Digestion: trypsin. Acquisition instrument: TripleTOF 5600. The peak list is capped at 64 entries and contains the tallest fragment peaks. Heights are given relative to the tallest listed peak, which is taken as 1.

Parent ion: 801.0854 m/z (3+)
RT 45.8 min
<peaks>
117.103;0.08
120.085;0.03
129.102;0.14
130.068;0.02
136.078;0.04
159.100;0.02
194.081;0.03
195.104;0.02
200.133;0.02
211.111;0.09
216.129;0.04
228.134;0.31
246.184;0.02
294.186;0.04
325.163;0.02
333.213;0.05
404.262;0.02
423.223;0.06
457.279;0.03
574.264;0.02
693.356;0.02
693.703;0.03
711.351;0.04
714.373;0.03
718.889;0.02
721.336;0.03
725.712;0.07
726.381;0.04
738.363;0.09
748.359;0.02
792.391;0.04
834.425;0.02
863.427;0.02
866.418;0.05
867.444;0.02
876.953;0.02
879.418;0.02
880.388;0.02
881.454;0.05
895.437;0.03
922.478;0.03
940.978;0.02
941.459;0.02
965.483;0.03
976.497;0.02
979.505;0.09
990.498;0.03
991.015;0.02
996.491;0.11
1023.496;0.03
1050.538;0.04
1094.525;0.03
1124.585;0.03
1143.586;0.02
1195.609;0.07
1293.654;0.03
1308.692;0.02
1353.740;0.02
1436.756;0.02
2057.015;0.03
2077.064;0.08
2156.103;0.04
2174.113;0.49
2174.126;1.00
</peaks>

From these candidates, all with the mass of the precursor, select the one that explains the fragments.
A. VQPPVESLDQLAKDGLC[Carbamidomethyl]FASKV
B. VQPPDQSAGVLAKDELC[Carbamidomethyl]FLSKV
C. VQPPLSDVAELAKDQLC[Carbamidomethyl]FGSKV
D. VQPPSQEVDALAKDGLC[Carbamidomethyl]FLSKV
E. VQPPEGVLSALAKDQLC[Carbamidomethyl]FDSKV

Answer: A

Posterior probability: 0.99
Assigned peaks: 246.184 -> y2 | 333.213 -> y3 | 711.351 -> y6 | 881.454 -> y8 | 996.491 -> y9 | 1124.585 -> y10 | 1195.609 -> y11 | 1308.692 -> y12 | 1436.756 -> y13 | 718.889 -> y13^2+ | 940.978 -> y17^2+ | 990.498 -> y18^2+ | 2077.064 -> y19 | 2174.113 -> y20 | 228.134 -> b2 | 965.483 -> b9 | 2156.103 -> b20 | 863.427 -> y8-18 | 867.444 -> y16-18^2+ | 211.111 -> b2-17 | 423.223 -> internal PPVE